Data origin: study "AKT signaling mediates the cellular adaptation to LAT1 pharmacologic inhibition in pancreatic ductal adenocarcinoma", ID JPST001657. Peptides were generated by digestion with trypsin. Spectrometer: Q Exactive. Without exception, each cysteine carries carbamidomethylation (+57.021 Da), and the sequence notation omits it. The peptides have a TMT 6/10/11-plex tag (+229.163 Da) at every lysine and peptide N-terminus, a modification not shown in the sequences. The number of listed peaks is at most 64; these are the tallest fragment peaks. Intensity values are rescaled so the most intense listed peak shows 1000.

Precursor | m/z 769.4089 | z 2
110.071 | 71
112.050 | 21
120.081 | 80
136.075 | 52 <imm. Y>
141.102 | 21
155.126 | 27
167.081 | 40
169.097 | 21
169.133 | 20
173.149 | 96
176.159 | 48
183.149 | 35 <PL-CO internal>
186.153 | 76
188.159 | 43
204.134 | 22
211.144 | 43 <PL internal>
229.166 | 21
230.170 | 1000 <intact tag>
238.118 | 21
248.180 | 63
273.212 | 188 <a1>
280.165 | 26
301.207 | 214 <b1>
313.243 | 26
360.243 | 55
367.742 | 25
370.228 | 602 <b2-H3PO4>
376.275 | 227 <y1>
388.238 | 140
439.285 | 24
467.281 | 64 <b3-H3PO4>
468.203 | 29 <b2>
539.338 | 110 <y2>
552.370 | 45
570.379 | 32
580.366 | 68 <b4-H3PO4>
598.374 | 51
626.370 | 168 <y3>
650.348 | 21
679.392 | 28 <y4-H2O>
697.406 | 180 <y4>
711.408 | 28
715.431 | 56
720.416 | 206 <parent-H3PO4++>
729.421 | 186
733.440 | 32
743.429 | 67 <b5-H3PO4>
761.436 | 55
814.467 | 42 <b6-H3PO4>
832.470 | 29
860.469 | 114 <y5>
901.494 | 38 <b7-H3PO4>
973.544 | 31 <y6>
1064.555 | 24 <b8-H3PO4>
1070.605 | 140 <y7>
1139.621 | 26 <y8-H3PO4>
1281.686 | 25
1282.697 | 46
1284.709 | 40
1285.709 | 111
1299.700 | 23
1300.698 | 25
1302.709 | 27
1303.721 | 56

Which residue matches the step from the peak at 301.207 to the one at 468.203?
The difference is 166.996, which corresponds to serine (S) with phosphorylation, residue mass 166.998.

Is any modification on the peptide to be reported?
Yes - phosphorylation on S2.

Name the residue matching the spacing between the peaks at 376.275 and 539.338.
The gap is 163.063, which matches tyrosine (Y), residue mass 163.063.

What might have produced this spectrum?
AS(+79.97)PLYASYK
Estimated confidence: secure, 99%

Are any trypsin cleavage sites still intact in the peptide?
The peptide contains none.

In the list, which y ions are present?
y1, y2, y3, y4, y5, y6 and y7.

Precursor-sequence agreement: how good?
The calculated value is m/z 769.4070, and the resulting error is +2.4 ppm.